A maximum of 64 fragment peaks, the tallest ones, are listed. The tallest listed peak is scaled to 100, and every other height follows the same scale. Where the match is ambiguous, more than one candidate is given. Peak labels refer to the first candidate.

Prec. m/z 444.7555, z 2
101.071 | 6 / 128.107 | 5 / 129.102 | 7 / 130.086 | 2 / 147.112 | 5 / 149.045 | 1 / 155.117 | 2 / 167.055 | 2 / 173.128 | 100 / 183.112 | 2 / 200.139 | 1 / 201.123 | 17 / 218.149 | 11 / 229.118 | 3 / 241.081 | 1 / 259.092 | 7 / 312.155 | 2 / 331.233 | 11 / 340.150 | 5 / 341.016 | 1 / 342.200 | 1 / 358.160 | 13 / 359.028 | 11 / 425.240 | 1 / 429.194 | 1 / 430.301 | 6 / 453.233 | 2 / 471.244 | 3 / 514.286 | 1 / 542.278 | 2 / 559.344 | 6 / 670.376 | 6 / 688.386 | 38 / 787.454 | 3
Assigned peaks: 147.112 (y1+ +K); 218.149 (y2+ +A); 331.233 (y3+ +L); 430.301 (y4+ +V); 559.344 (y5+ +E); 688.386 (y6+ +E); 787.454 (y7+ +V); 201.123 (b2+ +TV); 129.102 (y1-H2O+); 130.086 (y1-NH3+); 200.139 (y2-H2O+); 670.376 (y6-H2O+); 183.112 (b2-H2O+); 312.155 (b3-H2O+); 173.128 (a2+); 229.118 (internal VE); 241.081 (internal EE-H2O); 259.092 (internal EE); 340.150 (internal VEE-H2O); 342.200 (internal EVL); 358.160 (internal VEE); 471.244 (internal EEVL)
Plausible peptides:
* TVEEVLAK | 99%
PTMs: none | Molecular formula: C39H69N9O14 | Theoretical neutral mass: 887.4964 Da | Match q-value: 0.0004 | Source protein: Major vault protein alpha (mvpA, P34118) | Location: 419-426

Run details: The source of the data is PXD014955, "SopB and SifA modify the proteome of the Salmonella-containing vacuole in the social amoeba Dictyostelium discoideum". The study covers Dictyostelium discoideum and Salmonella enterica subsp. enterica serovar Typhimurium str. 14028S. Sample details: fraction: gel slice 3. enzyme=trypsin. Mass spectrometer Q Exactive, fragmentation HCD.